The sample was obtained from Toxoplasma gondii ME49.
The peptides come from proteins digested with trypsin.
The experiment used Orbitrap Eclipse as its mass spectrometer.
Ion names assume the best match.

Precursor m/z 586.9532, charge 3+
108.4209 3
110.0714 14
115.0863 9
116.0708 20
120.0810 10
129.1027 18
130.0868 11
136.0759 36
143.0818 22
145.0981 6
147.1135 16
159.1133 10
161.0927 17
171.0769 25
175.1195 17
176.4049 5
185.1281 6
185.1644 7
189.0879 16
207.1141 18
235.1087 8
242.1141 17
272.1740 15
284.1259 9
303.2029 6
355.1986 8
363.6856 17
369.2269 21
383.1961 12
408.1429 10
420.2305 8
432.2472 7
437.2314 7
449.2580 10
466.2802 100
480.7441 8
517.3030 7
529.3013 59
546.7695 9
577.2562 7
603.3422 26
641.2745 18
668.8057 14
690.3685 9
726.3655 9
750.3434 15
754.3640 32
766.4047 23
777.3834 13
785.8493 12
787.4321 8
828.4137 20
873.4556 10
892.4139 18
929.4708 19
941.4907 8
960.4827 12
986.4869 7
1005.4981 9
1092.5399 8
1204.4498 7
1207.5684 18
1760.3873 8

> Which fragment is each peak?
147.1135 y(1) +K, 303.2029 y(3) +GV, 432.2472 y(4) +E, 529.3013 y(5) +P, 777.3834 y(7) +TM(+15.99), 892.4139 y(8) +D, 1005.4981 y(9) +L, 143.0818 b(2) +AA, 641.2745 b(6), 754.3640 b(7) +I, 129.1027 y(1)-H2O, 130.0868 y(1)-NH3, 828.4137 y(8)-CH4SO, 750.3434 y(13)-H2O^2, 115.0863 a(2), 726.3655 a(7), 284.1259 PEG internal, 383.1961 PEGV internal, 110.0714 H immonium

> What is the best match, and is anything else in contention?
AAVM(+15.99)HDILDTM(+15.99)PEGVK
Confidence: 0.99

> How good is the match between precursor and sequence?
m/z (calc) = 586.9515; error = +2.8 ppm.

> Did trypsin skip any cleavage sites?
No missed sites.

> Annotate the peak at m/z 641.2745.
m/z 641.2745 is identified as b(6), representing the first 6 residues (AAVMHD), charge 1+.